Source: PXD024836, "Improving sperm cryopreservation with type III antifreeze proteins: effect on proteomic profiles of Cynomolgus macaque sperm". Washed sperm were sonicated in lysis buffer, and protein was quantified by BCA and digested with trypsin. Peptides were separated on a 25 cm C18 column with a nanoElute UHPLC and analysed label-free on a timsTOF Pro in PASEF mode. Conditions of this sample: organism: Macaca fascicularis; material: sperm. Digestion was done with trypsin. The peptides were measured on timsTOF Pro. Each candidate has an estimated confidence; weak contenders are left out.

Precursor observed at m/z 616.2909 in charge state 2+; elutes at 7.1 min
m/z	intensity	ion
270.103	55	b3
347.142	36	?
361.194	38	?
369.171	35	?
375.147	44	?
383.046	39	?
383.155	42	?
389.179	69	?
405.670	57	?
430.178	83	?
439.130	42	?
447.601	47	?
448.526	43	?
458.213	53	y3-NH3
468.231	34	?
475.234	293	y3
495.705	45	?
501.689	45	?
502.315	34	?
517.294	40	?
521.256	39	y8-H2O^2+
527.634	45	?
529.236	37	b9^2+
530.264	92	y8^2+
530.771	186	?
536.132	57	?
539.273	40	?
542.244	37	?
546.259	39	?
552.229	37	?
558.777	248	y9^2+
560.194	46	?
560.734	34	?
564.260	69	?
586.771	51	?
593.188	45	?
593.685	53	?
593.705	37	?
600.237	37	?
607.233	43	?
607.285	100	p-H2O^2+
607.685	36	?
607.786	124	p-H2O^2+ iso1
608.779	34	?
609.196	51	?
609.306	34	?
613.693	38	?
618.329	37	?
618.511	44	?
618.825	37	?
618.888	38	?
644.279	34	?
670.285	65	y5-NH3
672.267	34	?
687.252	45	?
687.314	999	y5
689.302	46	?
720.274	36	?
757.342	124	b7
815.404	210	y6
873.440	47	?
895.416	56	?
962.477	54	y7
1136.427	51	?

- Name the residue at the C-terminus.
  R = arginine.

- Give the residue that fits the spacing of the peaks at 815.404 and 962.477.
  The gap amounts to 147.073; the matching residue is phenylalanine (F) at residue mass 147.068.

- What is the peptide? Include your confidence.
  DGPFKPDHYR (0.99)

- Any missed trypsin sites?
  Missed sites: 0.